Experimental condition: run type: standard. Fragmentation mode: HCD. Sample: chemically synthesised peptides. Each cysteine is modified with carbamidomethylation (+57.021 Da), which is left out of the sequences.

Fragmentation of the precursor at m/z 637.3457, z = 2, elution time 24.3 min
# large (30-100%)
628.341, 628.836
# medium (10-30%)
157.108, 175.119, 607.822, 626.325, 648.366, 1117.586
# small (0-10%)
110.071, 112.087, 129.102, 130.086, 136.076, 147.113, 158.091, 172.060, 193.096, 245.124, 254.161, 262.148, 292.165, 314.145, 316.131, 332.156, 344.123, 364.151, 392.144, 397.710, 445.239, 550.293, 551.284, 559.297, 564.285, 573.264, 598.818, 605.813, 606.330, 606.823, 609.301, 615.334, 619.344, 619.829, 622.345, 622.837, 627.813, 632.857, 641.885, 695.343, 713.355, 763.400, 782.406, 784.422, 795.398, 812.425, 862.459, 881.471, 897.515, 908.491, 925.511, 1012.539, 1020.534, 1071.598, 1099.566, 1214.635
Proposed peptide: RPGTVDSVLSSR
Posterior probability: 99%
PTMs: none | Molecular formula: C52H92N18O19 | Monoisotopic mass: 1272.6786 Da | Share of listed intensity explained: 76% | Backbone bonds with an ion: 10 of 11 | Precursor neutral mass: 1272.677 Da | Order not shown by the fragments: G3-T4
Peak assignments:
112.09,immonium R-NH3
157.11,y1-H2O
158.09,y1-NH3
175.12,y1
245.12,y2-NH3
254.16,b2
262.15,y2
332.16,y3-NH3
397.71,b8-H2O^2
445.24,y4-NH3
550.29,b11^2
559.30,y11^2
609.30,b6-NH3
626.33,b6
628.34,precursor-H2O^2
628.84,precursor-NH3^2
648.37,y6
695.34,b7-H2O
713.36,b7
763.40,y7
795.40,b8-NH3
812.43,b8
862.46,y8
897.52,a9
908.49,b9-NH3
925.51,b9
1012.54,b10
1020.53,y10
1099.57,b11
1117.59,y11